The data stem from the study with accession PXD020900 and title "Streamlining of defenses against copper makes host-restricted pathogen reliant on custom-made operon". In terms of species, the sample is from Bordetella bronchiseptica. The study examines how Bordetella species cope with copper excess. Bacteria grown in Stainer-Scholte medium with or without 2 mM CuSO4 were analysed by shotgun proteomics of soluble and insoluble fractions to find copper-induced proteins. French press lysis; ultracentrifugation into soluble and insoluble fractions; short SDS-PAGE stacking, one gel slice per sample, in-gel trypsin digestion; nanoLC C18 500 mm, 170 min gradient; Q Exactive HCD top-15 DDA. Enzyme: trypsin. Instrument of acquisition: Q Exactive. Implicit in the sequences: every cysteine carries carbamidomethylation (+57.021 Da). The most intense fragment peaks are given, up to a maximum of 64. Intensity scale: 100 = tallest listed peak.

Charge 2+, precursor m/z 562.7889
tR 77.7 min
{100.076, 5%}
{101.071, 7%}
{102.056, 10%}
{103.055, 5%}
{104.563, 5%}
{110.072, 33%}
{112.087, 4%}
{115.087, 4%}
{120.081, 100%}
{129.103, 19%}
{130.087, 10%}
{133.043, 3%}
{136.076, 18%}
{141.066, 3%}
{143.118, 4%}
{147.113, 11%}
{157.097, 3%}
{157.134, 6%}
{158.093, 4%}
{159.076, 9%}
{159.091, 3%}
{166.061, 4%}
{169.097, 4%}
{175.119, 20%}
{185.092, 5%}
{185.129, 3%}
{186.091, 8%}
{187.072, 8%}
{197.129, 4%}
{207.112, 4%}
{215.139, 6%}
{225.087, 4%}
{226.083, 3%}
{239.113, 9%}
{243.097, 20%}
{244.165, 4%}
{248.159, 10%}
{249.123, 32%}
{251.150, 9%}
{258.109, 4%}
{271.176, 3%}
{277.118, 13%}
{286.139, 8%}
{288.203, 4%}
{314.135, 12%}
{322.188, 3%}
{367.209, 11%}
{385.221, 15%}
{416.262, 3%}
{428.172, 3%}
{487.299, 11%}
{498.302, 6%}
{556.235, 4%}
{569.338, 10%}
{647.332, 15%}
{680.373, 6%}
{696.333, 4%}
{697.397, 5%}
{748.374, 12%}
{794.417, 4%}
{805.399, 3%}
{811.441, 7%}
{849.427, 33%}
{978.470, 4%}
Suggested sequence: (fo)-VDANQALHTK
Match confidence: 85%
Precursor mass error: +0.9 ppm
Intensity explained: 34%
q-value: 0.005
Taxon: Bordetella bronchiseptica
Residues the ladder does not order: V1-D2
Identified fragments: 147.11 = y1, 248.16 = y2, 385.22 = y3, 498.30 = y4, 569.34 = y5, 697.40 = y6, 811.44 = y7, 243.10 = b2, 314.14 = b3, 428.17 = b4, 556.24 = b5, 978.47 = b9, 129.10 = y1-H2O, 130.09 = y1-NH3, 367.21 = y3-H2O, 680.37 = y6-NH3, 794.42 = y7-NH3, 225.09 = b2-H2O, 100.08 = a1, 286.14 = a3, 322.19 = ALH internal, 101.07 = immonium Q, 110.07 = immonium H